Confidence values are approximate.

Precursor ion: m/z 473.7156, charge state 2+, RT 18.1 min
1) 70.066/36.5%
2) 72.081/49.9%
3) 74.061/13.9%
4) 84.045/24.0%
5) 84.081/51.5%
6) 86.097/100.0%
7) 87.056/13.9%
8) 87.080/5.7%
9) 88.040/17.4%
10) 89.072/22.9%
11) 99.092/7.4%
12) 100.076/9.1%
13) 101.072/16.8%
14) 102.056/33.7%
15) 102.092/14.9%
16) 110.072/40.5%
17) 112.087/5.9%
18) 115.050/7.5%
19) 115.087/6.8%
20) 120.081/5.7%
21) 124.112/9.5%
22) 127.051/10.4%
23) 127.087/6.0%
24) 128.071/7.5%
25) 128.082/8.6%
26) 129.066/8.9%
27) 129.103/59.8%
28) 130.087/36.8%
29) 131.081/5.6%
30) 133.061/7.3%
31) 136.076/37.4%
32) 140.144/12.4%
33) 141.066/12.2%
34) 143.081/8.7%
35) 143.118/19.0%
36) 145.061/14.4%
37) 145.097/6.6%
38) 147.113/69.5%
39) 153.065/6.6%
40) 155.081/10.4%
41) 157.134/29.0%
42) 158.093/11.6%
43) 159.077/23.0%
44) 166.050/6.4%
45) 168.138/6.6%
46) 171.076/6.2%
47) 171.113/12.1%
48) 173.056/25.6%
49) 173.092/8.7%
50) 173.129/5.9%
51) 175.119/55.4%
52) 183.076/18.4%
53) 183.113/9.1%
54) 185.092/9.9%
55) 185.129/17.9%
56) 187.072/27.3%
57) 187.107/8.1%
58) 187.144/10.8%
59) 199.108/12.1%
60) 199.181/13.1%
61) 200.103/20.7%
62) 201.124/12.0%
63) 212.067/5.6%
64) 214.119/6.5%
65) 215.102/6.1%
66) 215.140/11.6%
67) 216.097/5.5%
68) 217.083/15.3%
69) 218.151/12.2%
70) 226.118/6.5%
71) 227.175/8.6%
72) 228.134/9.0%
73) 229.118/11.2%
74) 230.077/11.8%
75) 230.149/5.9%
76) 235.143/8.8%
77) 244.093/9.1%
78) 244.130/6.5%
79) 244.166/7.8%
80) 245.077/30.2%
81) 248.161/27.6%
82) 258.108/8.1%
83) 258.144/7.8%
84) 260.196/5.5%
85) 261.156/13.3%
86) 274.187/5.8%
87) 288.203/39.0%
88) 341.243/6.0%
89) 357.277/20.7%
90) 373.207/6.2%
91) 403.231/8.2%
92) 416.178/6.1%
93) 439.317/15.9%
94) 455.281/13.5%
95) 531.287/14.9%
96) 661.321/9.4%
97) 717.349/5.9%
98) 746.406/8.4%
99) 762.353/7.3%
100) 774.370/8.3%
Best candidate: DGGGEQDLR (confident)
PTMs: none; Elemental formula: C36H59N13O17; Calculated monoisotopic mass: 945.4152 Da; Error: +1.5 ppm; Intensity explained: 25%; Backbone bonds with an ion: 6 of 8; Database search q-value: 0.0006; Protein match: Putative polypeptide N-acetylgalactosaminyltransferase 10 (gly-10, O45947); Protein positions: 571-579; Taxon: Caenorhabditis elegans; Observed mass: 945.417 Da
Annotation: 84.045 = Imm-E-H2O; 86.097 = Imm-L/I; 88.040 = a1; 101.072 = Imm-Q; 102.056 = Imm-E; 112.087 = Imm-R-NH3; 145.061 = a2; 158.093 = y1-NH3; 173.056 = b2; 175.119 = y1; 212.067 = b3-H2O; 230.077 = b3; 288.203 = y2; 403.231 = y3; 531.287 = y4; 717.349 = y6; 774.370 = y7

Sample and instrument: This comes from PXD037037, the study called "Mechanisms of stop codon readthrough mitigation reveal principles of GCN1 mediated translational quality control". The study's record names Caenorhabditis elegans and Homo sapiens. Enzyme used for proteolysis: trypsin. Measured on Q Exactive HF (HCD).